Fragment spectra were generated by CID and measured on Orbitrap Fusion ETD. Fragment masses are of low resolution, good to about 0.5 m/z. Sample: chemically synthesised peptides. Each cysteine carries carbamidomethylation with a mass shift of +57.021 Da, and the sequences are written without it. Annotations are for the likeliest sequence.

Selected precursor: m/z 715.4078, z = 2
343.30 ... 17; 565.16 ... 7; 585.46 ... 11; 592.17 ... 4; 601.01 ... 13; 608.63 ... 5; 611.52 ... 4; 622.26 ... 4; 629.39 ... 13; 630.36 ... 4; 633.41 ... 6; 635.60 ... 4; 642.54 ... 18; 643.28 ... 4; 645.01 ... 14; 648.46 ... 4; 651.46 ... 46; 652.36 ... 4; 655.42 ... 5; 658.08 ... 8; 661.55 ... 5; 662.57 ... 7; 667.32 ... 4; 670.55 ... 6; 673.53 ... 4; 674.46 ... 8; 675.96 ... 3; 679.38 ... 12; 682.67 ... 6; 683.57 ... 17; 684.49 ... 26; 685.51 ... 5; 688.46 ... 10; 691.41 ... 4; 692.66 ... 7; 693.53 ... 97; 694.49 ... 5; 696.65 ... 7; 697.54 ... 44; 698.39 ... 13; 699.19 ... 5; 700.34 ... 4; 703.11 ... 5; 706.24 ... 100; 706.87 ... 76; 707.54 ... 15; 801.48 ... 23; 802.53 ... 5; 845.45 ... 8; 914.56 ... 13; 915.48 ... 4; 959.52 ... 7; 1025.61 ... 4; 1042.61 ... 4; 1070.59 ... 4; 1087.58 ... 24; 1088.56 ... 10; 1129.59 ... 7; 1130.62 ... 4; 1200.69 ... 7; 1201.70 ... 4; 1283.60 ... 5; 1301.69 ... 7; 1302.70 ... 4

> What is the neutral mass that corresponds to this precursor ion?
Computed: 1428.801 Da. Method: (m/z − 1.00728) × 2.

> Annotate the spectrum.
precursor-H2O^2+ (706.24), y12^2+ (651.46), b10 (1087.58), y7 (801.48), b12^2+ or y12-H2O^2+ (642.54), y3 (343.30), y8 (914.56), b6 (629.39), y11^2+ (601.01), y5 (585.46), b10 M+1 (1088.56), a7 (688.46), b8 (845.45), y10 (1129.59), y11 (1200.69), y12 (1301.69), b9 (959.52), y7 M+1 (802.53), y9-NH3 (1025.61), y8 M+1 (915.48), y12 M+1 (1302.70), y9 (1042.61), b10-NH3 (1070.59), b6 M+1 (630.36), y10 M+1 (1130.62), b6-H2O (611.52), y11 M+1 (1201.70)

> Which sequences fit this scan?
KTASQLSENKPVK (secure, 99%)